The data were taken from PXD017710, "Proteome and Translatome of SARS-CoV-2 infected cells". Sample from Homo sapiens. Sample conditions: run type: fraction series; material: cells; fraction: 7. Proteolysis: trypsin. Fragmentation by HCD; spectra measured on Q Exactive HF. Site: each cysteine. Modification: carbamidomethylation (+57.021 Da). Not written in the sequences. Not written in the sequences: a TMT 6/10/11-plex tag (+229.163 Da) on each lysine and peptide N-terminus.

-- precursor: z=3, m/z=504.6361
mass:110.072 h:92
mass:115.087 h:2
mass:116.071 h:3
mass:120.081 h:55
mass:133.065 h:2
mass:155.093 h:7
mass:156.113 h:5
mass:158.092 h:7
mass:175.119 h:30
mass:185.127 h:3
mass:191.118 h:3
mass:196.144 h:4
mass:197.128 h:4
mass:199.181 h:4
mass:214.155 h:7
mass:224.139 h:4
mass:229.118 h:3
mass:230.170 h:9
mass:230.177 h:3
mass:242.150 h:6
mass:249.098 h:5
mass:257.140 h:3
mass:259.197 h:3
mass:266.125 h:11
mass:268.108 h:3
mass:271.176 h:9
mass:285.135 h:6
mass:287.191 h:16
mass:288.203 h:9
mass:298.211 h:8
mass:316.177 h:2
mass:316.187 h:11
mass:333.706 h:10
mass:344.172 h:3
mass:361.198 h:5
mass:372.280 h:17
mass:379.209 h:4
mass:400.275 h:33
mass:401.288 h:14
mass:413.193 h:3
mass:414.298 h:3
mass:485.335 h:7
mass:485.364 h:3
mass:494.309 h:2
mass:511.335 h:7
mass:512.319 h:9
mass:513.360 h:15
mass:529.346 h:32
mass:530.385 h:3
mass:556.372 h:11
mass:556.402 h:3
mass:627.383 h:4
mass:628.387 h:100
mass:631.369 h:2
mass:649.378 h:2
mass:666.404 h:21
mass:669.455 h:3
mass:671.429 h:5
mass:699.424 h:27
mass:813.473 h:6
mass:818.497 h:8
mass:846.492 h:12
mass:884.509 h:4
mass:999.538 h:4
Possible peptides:
1. GIIDAFHQIIR, 99%
Precursor error: +2.8 ppm
Share of listed intensity explained: 83%
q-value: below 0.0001
Source protein: Peroxisomal membrane protein PMP34 (SLC25A17, O43808)
Residues: 148-158
Protein's organism: Homo sapiens
Precursor neutral mass: 1510.886 Da
Identified fragments: b4 (628.39), imm. H (110.07), imm. F (120.08), b2 (400.28), y4 (529.35), y1 (175.12), b5 (699.42), y5 (666.40), a2 (372.28), b1 (287.19), b3 (513.36), y3 (401.29), b6 (846.49), HQ internal (266.13), y5 2+ (333.71), y4-NH3 (512.32), cleaved tag (230.17), y2 (288.20), y2-NH3 (271.18), a6 (818.50), QI-CO internal (214.16), y4-H2O (511.34), y1-NH3 (158.09), QI internal (242.15), FH internal (285.14), y6 (813.47), a5 (671.43), y7 (884.51), HQI internal (379.21), y8 (999.54), a3 (485.36), FHQ internal (413.19), a1 (259.20), FH-CO internal (257.14), ID internal (229.12), y5-NH3 (649.38)